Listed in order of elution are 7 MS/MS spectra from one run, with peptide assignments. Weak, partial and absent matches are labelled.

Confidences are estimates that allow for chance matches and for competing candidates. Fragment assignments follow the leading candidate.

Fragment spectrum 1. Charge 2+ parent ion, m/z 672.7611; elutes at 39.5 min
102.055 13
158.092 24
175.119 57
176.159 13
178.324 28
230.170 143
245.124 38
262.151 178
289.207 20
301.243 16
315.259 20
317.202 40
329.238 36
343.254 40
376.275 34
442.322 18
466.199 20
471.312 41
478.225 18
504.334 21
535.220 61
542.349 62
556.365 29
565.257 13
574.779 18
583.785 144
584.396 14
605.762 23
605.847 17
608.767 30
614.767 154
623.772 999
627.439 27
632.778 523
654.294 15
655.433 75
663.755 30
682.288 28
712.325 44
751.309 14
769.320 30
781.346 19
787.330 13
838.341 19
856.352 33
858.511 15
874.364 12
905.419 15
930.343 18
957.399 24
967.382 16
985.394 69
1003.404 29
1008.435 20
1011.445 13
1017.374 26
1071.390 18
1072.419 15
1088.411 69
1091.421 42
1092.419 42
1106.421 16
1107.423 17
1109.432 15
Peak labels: immonium E (102.055), y1-NH3 (158.092), y1 (175.119), tag ion (230.170), y2-NH3 (245.124), y2 (262.151), a1 (289.207), b1 (317.202), b2 (466.199), y4 (478.225), b3-H3PO4 (535.220), y5 (565.257), precursor-H3PO4^2 (623.772), precursor-H2O^2 (663.755), b4-H3PO4 (682.288), y6 (712.325), b5-H3PO4 (769.320), y7-H3PO4 (781.346), b6-H3PO4 (856.352), y8-H3PO4 (930.343), b7-H3PO4 (985.394), b8-H3PO4 (1072.419)
Interpretation: (tmt)-SC(mmts)S(ph)FSSESR
Certainty: 0.99
Competing matches: none in contention
Monoisotopic mass: 1343.5090 Da
Precursor neutral mass: 1343.508 Da

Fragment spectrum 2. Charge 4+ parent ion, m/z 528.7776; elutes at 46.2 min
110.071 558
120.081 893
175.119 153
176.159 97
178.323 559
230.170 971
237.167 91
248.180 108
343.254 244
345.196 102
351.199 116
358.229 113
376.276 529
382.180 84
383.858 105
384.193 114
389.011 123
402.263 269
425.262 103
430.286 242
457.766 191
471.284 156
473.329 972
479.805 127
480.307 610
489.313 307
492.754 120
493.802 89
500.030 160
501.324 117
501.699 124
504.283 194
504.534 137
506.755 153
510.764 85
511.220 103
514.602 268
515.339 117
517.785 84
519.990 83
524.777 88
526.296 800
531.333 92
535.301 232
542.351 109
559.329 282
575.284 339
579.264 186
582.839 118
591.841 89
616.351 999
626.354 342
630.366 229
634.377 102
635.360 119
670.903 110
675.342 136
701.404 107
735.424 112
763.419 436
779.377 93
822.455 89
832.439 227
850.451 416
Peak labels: immonium H (110.071), immonium F (120.081), tag ion (230.170), y2^2 (237.167), b1 (343.254), y1 (376.276), y7^3 (383.858), y7^3+i (384.193), b2 (430.286), y6-H3PO4^2 (457.766), y2 (473.329), precursor-H3PO4^4 (504.283), precursor-H3PO4^4+i (504.534), y6^2 (506.755), y7-H3PO4^2 (526.296), a3 (531.333), y3-H3PO4 (542.351), b3 (559.329), y7^2 (575.284), y8-H3PO4^2 (582.839), b4 (616.351), y9-H3PO4^2 (626.354), y9^2 (675.342), a5 (735.424), b5 (763.419), a6 (822.455), b6-H2O (832.439), b6 (850.451)
Interpretation: (tmt)-LSEGFSIHTRDS(ph)PK(tmt)
Certainty: 0.95
Competing matches: (tmt)-LSEGFSIHT(ph)RDSPK(tmt), probability 0.05
The fragments leave the site open.
Monoisotopic mass: 2111.0818 Da
Precursor neutral mass: 2111.081 Da

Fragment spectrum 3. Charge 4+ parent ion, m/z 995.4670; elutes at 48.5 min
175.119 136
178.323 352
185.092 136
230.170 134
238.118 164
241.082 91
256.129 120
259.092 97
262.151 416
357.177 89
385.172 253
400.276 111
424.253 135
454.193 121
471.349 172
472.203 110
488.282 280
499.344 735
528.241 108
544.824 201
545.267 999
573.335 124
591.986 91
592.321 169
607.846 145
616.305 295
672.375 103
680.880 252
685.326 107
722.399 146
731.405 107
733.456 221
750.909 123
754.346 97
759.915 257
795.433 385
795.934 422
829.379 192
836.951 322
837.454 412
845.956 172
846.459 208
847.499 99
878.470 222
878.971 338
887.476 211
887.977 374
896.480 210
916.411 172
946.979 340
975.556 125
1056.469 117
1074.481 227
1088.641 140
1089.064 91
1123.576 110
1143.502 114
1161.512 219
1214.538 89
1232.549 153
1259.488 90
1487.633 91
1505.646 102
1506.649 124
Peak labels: y1 (175.119), int PS (185.092), tag ion (230.170), int PSA-H2O (238.118), int PSA (256.129), y2 (262.151), int TPSA (357.177), int PSAE (385.172), b2 (400.276), b6^2 (424.253), a3 (471.349), int PSAES (472.203), b7^2 (488.282), b3 (499.344), y5-NH3 (528.241), b8^2 (544.824), y5 (545.267), b9^2 (573.335), b10-H2O^2 (607.846), y6 (616.305), b11^2 (680.880), y7-H3PO4 (685.326), b12-H2O^2 (722.399), b12^2 (731.405), b5 (733.456), b13-H2O^2 (750.909), b13^2 (759.915), b14^2 (795.433), b14^2+i (795.934), y9-H3PO4 (829.379), b15-H2O^2 (836.951), b15-H2O^2+i (837.454), b15^2 (845.956), b15^2+i (846.459), b6 (847.499), b16-H2O^2 (887.476), b16-H2O^2+i (887.977), b16^2 (896.480), y10-H3PO4 (916.411), b7 (975.556), y12-H3PO4 (1074.481), b8 (1088.641), b21-NH3^2 (1123.576), y13-H3PO4 (1161.512), y14-H3PO4 (1232.549), y13 (1259.488), y17-H3PO4 (1505.646), y17-H3PO4+i (1506.649)
Interpretation: (tmt)-LGVPHNQLGSQTGATTPSAESLGSEASGTSGSS(ph)APGESR
Certainty: 0.90
Competing matches: (tmt)-LGVPHNQLGSQTGATTPSAESLGSEASGTSGS(ph)SAPGESR, probability 0.10
The fragments leave the site open.
Monoisotopic mass: 3977.8443 Da
Precursor neutral mass: 3977.839 Da

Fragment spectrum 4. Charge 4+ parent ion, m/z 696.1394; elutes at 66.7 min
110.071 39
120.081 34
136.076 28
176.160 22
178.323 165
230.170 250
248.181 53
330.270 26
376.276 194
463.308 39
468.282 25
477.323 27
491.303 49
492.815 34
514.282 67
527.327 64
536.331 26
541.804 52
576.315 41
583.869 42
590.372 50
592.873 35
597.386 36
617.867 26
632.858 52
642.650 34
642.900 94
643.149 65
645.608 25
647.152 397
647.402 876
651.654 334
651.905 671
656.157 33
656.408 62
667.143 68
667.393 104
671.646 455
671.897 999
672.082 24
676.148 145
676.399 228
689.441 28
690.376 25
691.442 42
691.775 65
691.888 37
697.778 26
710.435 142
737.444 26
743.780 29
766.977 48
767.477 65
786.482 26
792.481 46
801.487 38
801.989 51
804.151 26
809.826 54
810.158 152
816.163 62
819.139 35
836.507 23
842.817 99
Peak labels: immonium F (120.081), tag ion (230.170), y1 (376.276), y2 (491.303), b5-H3PO4^2 (492.815), b3-H3PO4 (514.282), b5^2 (541.804), b6-H3PO4^2 (576.315), y3 (590.372), y6^2 (597.386), b7-H3PO4^2 (632.858), precursor-H3PO4^4 (671.646), precursor-H3PO4^4+i (671.897), y4 (689.441), precursor-NH3^4 (691.888), y8^2 (710.435), y9^2 (766.977), y9^2+i (767.477), y10-H3PO4^2 (801.487), y10-H3PO4^2+i (801.989), y5 (836.507)
Interpretation: (tmt)-SQS(ph)LK(tmt)S(ph)IPEK(tmt)FVVDK(tmt)
Certainty: 0.55
Competing matches: (tmt)-S(ph)QSLK(tmt)S(ph)IPEK(tmt)FVVDK(tmt), probability 0.45
The fragments leave the site open.
Precursor neutral mass: 2780.528 Da

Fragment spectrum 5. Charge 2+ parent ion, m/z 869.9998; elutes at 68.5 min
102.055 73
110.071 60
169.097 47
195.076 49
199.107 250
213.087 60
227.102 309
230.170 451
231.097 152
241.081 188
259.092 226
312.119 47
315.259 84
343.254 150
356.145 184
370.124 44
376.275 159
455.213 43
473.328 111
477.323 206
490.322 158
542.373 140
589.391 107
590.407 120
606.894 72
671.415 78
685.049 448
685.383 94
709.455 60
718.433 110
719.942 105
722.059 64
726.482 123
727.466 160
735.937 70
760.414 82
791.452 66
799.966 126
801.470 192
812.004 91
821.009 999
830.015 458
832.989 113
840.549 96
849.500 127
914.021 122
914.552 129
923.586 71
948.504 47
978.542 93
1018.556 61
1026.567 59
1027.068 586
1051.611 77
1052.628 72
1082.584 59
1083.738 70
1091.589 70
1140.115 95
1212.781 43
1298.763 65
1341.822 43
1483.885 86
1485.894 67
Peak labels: immonium E (102.055), immonium H (110.071), tag ion (230.170), a1 (315.259), b1 (343.254), y1 (376.275), y2 (477.323), b2 (490.322), b3 (589.391), y3 (590.407), y4-H2O (709.455), b4 (718.433), y4 (727.466), b5-H3PO4 (801.470), precursor-H3PO4^2 (821.009), y5 (840.549), b6-H3PO4 (914.552), y6-H3PO4 (923.586), b7-H3PO4 (1051.611), y7-H3PO4 (1052.628), y9-H3PO4 (1298.763)
Interpretation: (tmt)-LFVET(ph)LHITK(tmt)
Certainty: 0.99
Competing matches: none in contention
Monoisotopic mass: 1737.9836 Da
Precursor neutral mass: 1737.985 Da

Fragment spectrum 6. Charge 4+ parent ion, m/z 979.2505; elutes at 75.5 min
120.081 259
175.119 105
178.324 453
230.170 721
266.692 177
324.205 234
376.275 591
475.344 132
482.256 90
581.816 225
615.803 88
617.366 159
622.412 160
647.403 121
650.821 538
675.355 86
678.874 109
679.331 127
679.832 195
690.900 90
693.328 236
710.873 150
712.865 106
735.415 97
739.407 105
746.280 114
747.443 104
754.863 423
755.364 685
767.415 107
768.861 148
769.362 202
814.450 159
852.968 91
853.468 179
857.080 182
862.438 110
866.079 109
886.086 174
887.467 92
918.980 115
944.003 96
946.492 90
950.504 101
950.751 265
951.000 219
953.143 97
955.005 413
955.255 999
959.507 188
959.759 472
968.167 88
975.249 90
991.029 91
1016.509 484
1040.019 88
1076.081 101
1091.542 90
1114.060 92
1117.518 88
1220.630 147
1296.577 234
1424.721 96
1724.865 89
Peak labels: immonium F (120.081), tag ion (230.170), y2^2 (266.692), y3^2 (324.205), y1 (376.275), y8^2 (581.816), y3 (647.403), y10^2 (712.865), b9-H3PO4^2 (739.407), b11-H3PO4^2 (852.968), b11-H3PO4^2+i (853.468), y13^2 (862.438), y14^2 (918.980), y10 (1424.721)
Interpretation: (tmt)-TQS(ph)TFK(tmt)NTEINFQLGIEFDEVTADDRK(tmt)
Certainty: 0.45
Competing matches: (tmt)-T(ph)QSTFK(tmt)NTEINFQLGIEFDEVTADDRK(tmt), probability 0.25; (tmt)-TQST(ph)FK(tmt)NTEINFQLGIEFDEVTADDRK(tmt), probability 0.15; something unlisted, probability 0.15
The fragments leave the site open.
Precursor neutral mass: 3912.973 Da

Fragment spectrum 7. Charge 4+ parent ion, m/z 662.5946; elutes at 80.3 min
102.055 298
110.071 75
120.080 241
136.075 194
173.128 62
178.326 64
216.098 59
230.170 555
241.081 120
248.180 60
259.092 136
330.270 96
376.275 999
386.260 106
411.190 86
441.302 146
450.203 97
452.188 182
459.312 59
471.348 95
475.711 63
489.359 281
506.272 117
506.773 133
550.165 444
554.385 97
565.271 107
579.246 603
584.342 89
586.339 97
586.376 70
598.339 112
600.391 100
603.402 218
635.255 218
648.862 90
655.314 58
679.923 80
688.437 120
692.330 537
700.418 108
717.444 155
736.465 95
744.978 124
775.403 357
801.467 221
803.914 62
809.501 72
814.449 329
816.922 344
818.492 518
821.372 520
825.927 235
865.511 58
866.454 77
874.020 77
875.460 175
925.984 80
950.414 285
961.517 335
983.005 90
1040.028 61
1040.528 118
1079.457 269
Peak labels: immonium E (102.055), int TN (216.098), tag ion (230.170), int EE-H2O (241.081), int EE (259.092), y1 (376.275), b2 (450.203), y2-H2O (471.348), y2 (489.359), b3 (579.246), y3-NH3 (586.376), int ELK(tmt) (600.391), y3 (603.402), b4 (692.330), y4-NH3 (700.418), y4 (717.444), b9^2 (775.403), y5-NH3 (801.467), b10-H3PO4^2 (816.922), y5 (818.492), b5 (821.372), b11-H3PO4^2 (866.454), b6 (950.414), b7 (1079.457)
Interpretation: (tmt)-C(mmts)AELEEELK(tmt)T(ph)VTNNLK(tmt)
Certainty: 0.98
Competing matches: none in contention
Monoisotopic mass: 2646.3618 Da
Precursor neutral mass: 2646.349 Da

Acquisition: Biological source: Mus musculus. Recorded for this sample: strain: C57BL/6J; material: quadriceps muscle; extract: TiO2 phosphopeptide enrichment (acetyl-lysine flow-through); sex: female; mixed groups: young, aged, aged + Corylin, pooled reference. For digestion, trypsin was used. These spectra were measured on Orbitrap Fusion Lumos.